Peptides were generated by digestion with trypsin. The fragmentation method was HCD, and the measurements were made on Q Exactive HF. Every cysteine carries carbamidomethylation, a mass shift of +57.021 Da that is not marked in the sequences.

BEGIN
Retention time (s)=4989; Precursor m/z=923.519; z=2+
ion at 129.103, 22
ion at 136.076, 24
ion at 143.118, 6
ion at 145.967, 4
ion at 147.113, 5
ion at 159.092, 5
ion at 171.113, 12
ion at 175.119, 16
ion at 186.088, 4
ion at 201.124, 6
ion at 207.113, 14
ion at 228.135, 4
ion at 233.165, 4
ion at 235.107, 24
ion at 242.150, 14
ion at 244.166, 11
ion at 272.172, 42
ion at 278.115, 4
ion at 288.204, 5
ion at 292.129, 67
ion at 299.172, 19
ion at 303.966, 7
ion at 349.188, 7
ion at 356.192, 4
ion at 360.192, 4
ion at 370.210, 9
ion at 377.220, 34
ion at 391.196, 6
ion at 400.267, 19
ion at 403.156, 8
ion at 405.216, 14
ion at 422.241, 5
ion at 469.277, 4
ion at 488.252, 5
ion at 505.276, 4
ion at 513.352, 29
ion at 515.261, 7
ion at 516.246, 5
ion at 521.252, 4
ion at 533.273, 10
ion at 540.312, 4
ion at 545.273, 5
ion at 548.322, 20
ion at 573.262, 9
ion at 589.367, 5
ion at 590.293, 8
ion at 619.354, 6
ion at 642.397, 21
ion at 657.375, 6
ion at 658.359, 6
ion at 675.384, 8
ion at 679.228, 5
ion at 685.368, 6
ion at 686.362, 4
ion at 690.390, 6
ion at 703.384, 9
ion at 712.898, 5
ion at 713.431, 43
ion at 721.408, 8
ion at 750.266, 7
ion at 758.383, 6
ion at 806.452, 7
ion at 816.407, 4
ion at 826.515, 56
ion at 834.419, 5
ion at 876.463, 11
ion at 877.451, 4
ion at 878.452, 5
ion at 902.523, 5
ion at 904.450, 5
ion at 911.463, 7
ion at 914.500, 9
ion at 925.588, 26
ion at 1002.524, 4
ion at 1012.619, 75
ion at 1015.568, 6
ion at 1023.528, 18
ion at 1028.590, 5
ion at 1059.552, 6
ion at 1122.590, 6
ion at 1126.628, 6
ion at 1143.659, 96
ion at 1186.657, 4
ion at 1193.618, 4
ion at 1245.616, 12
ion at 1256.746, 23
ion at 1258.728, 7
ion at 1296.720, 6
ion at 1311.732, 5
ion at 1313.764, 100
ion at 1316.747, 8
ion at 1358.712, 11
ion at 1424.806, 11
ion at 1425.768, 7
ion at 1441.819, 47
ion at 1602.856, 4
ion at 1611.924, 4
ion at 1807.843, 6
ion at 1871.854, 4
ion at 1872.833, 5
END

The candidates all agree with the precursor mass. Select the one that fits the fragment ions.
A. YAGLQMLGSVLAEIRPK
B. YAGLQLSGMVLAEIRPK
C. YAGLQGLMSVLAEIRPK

C

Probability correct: 99%
Peak identities: {"y1": 147.113, "y2": 244.166, "y3": 400.267, "y4": 513.352, "y5": 642.397, "y6": 713.431, "y7": 826.515, "y8": 925.588, "y9": 1012.619, "y10": 1143.659, "y11": 1256.746, "y12": 1313.764, "y13": 1441.819, "y13++": 721.408, "y15": 1611.924, "b2": 235.107, "b3": 292.129, "b4": 405.216, "b5": 533.273, "b6": 590.293, "b7": 703.384, "b8": 834.419, "b15": 1602.856, "y1-H2O": 129.103, "y10-NH3": 1126.628, "y12-NH3": 1296.720, "y13-NH3": 1424.806, "y13-NH3++": 712.898, "b5-H2O": 515.261, "b5-NH3": 516.246, "b6-NH3": 573.262, "b7-H2O": 685.368, "b8-H2O": 816.407, "a2": 207.113, "a4": 377.220, "a5": 505.276, "a7": 675.384, "prec-H2O++": 914.500, "internal GL-CO": 143.118, "internal GL": 171.113, "internal QG": 186.088, "internal LQ": 242.150, "internal GLQ": 299.172, "internal GLQG": 356.192, "internal AGLQ": 370.210, "Imm-Y": 136.076}